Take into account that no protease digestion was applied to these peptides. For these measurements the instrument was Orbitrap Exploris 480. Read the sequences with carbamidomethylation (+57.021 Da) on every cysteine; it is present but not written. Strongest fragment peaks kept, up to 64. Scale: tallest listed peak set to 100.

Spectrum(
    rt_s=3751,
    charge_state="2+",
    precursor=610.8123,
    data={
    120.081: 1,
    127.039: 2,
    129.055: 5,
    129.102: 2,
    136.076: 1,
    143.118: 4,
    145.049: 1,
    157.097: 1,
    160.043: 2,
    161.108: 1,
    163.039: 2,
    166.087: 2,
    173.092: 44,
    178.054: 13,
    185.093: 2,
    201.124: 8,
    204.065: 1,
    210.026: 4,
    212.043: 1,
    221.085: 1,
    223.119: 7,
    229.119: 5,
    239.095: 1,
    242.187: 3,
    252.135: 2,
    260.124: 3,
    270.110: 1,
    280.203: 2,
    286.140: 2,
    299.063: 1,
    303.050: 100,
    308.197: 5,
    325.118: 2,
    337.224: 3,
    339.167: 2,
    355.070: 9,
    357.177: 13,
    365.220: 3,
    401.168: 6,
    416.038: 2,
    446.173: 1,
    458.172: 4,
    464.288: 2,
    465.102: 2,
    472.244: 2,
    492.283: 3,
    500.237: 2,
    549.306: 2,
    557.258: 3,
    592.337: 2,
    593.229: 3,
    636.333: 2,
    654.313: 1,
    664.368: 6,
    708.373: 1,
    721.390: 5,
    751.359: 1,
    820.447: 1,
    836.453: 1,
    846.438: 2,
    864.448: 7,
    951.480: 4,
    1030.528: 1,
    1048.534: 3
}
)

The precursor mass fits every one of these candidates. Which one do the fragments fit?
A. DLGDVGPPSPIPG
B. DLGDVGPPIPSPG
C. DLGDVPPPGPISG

Chosen: B (DLGDVGPPIPSPG). Matched fragment ions of the b and y series: 12 for A, 14 for B and 6 for C.

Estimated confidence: high
Interpreted peaks: 173.09 = y2+, 201.12 = a2+, 229.12 = b2+, 252.14 = internal GPP, 260.12 = y3+, 286.14 = b3+, 308.20 = internal PPI, 339.17 = y4-H2O+, 357.18 = y4+, 365.22 = internal GPPI, 401.17 = b4+, 472.24 = a5+, 492.28 = internal PPIPS, 500.24 = b5+, 549.31 = y6-H2O+, 557.26 = b6+, 654.31 = b7+, 664.37 = y7+, 721.39 = y8+, 751.36 = b8+, 836.45 = a9+, 846.44 = b9-H2O+, 864.45 = b9+, 1030.53 = b11-H2O+, 1048.53 = b11+